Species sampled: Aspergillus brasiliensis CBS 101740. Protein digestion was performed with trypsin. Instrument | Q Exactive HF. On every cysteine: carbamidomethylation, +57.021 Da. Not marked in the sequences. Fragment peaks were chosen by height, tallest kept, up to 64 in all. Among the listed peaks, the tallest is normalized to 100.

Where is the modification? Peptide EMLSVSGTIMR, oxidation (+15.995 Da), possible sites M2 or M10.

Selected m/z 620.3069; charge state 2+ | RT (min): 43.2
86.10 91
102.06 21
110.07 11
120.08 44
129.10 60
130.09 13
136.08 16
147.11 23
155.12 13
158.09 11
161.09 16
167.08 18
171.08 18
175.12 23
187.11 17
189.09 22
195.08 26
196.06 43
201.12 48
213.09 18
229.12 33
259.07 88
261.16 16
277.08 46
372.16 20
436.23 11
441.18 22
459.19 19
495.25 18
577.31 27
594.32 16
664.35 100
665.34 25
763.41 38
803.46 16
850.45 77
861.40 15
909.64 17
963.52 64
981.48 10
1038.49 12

The site of modification is M2; the peptide is EM(ox)LSVSGTIMR. The ion evidence from y6 at 664.35, y8 at 850.45 and y9 at 963.52 matches a modified M2 and not a modification on M10.

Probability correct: 0.99
Peak annotations:
mz,ion
175.12,y1
577.31,y5
664.35,y6
763.41,y7
850.45,y8
963.52,y9
277.08,b2
158.09,y1-NH3
213.09,b2-CH4SO
259.07,b2-H2O
372.16,b3-H2O
459.19,b4-H2O
102.06,a1
187.11,internal SV
201.12,internal LS
86.10,imm. L/I